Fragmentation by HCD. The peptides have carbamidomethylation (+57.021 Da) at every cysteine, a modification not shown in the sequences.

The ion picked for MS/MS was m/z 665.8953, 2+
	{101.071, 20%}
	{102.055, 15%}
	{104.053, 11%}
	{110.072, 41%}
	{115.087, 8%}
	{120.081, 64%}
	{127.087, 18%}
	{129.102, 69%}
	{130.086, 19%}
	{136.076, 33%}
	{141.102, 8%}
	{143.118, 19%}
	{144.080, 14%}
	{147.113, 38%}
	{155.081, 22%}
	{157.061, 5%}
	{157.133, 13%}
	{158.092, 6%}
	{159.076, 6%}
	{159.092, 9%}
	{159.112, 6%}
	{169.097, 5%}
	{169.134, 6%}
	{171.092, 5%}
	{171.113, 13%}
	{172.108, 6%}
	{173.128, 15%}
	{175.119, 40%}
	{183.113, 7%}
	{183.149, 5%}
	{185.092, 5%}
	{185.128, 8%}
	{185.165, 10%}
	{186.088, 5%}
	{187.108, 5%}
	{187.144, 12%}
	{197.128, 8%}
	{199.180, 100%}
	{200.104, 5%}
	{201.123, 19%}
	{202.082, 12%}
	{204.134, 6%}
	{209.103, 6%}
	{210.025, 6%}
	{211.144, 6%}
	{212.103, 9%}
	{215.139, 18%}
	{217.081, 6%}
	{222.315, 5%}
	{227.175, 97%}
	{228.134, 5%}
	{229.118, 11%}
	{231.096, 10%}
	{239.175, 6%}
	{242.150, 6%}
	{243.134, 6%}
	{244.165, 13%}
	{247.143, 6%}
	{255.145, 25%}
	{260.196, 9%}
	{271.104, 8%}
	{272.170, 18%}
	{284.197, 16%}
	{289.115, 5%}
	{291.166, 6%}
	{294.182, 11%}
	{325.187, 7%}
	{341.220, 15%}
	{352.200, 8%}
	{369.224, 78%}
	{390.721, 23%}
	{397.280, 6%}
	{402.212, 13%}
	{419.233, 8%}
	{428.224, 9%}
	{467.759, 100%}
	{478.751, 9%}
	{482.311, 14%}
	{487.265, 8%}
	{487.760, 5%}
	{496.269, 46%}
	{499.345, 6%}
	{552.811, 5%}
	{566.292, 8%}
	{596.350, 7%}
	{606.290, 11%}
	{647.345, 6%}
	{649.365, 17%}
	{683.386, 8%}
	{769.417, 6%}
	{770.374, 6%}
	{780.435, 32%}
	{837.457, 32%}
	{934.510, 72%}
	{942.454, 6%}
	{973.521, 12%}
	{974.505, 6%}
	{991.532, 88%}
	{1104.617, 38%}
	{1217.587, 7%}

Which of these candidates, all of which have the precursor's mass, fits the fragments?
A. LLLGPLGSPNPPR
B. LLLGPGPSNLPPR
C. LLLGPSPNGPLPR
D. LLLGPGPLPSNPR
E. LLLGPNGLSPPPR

B, that is, LLLGPGPSNLPPR. Ion types: b and y; matched: 13 for A, 18 for B, 13 for C, 15 for D and 13 for E.

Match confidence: almost certain
Fragment assignments: internal GP-CO 127.087, internal LG-CO 143.118, internal GP 155.081, y1-NH3 158.092, internal LG 171.113, y1 175.119, internal LP-CO 183.149, internal PS 185.092, a2 199.180, internal SN 202.082, internal LP 211.144, internal GPG 212.103, b2 227.175, internal NL 228.134, y2-NH3 255.145, y2 272.170, internal LLG 284.197, internal NLP 325.187, y3-NH3 352.200, y3 369.224, y7++ 390.721, b4 397.280, y8++ 419.233, y9++ 467.759, y4 482.311, y10-H2O++ 487.265, y10-NH3++ 487.760, y10++ 496.269, y11++ 552.811, internal PGPSNL 566.292, y5 596.350, y6 683.386, y7 780.435, y8 837.457, y9 934.510, y10-H2O 973.521, y10-NH3 974.505, y10 991.532, y11 1104.617